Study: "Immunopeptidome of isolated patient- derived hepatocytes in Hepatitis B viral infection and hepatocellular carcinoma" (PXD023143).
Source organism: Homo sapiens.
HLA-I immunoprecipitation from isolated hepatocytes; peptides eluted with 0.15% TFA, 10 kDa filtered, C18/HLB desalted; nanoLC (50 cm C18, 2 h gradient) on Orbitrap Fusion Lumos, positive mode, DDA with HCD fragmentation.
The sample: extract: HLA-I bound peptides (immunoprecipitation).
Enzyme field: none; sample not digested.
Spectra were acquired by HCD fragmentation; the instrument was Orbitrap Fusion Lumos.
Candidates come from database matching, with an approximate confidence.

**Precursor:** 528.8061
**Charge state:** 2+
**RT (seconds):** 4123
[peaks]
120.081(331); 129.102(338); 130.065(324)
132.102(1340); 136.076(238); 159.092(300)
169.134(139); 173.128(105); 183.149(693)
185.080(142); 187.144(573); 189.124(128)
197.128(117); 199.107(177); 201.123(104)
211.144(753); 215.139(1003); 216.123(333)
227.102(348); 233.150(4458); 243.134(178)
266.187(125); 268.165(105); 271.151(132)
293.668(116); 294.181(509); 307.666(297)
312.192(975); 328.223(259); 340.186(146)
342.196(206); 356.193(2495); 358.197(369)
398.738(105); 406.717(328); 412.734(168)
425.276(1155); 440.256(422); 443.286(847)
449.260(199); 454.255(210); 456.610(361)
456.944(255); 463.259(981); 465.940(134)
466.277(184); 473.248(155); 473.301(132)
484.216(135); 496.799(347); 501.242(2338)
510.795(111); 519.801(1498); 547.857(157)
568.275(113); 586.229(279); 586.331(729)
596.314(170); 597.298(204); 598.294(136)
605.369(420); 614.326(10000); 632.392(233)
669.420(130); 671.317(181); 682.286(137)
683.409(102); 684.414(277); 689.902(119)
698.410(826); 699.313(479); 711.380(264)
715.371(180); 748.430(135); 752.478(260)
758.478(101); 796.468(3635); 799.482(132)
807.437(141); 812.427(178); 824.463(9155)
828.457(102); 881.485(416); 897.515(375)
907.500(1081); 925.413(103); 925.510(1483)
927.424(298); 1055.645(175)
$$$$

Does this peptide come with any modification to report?
No modifications to list.

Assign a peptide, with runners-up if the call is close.
NRTELPLTL (99%)

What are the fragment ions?
  132.102 y(1)
  233.150 y(2)
  443.286 y(4)
  271.151 b(2)
  501.242 b(4)
  614.326 b(5)
  307.666 b(5)²⁺
  711.380 b(6)
  356.193 b(6)²⁺
  824.463 b(7)
  412.734 b(7)²⁺
  925.510 b(8)
  463.259 b(8)²⁺
  215.139 y(2)-H2O
  328.223 y(3)-H2O
  425.276 y(4)-H2O
  484.216 b(4)-NH3
  596.314 b(5)-H2O
  597.298 b(5)-NH3
  807.437 b(7)-NH3
  907.500 b(8)-H2O
  454.255 b(8)-H2O²⁺
  473.248 a(4)
  586.331 a(5)
  796.468 a(7)
  897.515 a(8)
  519.801 precursor-H2O²⁺
  183.149 int LP-CO
  211.144 int LP
  243.134 int EL
  294.181 int PLT-H2O
  312.192 int PLT
  340.186 int ELP

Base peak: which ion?
Ion b(5) is the peak at m/z 614.326: the first 5 residues (NRTEL), charge 1+.

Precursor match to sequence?
Computed m/z 528.8060, giving +0.1 ppm error.

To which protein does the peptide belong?
Glutamate-rich WD repeat-containing protein 1 (GRWD1, Q9BQ67), residues 79 to 87.

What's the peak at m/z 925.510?
The peak at m/z 925.510 is assigned to b(8), which represents the first 8 residues (NRTELPLT), charge 1+.